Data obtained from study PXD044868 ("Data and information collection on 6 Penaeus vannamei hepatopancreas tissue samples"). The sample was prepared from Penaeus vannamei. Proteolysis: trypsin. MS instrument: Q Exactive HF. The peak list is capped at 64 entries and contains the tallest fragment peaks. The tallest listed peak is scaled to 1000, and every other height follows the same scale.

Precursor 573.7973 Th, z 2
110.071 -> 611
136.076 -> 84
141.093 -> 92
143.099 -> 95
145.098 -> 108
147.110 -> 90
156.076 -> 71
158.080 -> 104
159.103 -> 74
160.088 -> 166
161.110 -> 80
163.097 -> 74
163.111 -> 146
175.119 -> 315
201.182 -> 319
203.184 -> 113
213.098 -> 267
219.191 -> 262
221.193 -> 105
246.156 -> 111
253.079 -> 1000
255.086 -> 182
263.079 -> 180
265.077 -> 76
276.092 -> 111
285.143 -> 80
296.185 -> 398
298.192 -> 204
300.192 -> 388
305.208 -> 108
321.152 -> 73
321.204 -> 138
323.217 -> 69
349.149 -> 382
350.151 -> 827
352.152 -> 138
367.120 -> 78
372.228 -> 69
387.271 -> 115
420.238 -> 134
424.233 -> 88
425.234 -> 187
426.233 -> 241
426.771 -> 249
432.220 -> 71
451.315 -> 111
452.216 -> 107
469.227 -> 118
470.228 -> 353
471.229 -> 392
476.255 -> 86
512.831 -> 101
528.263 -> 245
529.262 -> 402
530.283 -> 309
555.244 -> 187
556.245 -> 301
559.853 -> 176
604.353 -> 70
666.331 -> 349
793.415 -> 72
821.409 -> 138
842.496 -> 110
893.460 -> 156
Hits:
  [iTRAQ8plex]-DLAGC[Carbamidomethyl]IHG [doubtful, 25%]
  something unlisted [leaning, 75%]
Observed mass: 1145.580 Da
Assignments:
110.071 -> 611 H immonium
136.076 -> 84 n/a
141.093 -> 92 n/a
143.099 -> 95 n/a
145.098 -> 108 n/a
147.110 -> 90 n/a
156.076 -> 71 n/a
158.080 -> 104 n/a
159.103 -> 74 n/a
160.088 -> 166 n/a
161.110 -> 80 n/a
163.097 -> 74 n/a
163.111 -> 146 n/a
175.119 -> 315 n/a
201.182 -> 319 n/a
203.184 -> 113 n/a
213.098 -> 267 y2
219.191 -> 262 n/a
221.193 -> 105 n/a
246.156 -> 111 n/a
253.079 -> 1000 n/a
255.086 -> 182 n/a
263.079 -> 180 n/a
265.077 -> 76 n/a
276.092 -> 111 n/a
285.143 -> 80 n/a
296.185 -> 398 n/a
298.192 -> 204 n/a
300.192 -> 388 n/a
305.208 -> 108 n/a
321.152 -> 73 n/a
321.204 -> 138 n/a
323.217 -> 69 n/a
349.149 -> 382 n/a
350.151 -> 827 n/a
352.152 -> 138 n/a
367.120 -> 78 n/a
372.228 -> 69 n/a
387.271 -> 115 n/a
420.238 -> 134 b1
424.233 -> 88 n/a
425.234 -> 187 n/a
426.233 -> 241 n/a
426.771 -> 249 n/a
432.220 -> 71 n/a
451.315 -> 111 n/a
452.216 -> 107 n/a
469.227 -> 118 n/a
470.228 -> 353 n/a
471.229 -> 392 n/a
476.255 -> 86 n/a
512.831 -> 101 n/a
528.263 -> 245 n/a
529.262 -> 402 n/a
530.283 -> 309 n/a
555.244 -> 187 n/a
556.245 -> 301 n/a
559.853 -> 176 n/a
604.353 -> 70 b3
666.331 -> 349 n/a
793.415 -> 72 a5
821.409 -> 138 b5
842.496 -> 110 n/a
893.460 -> 156 n/a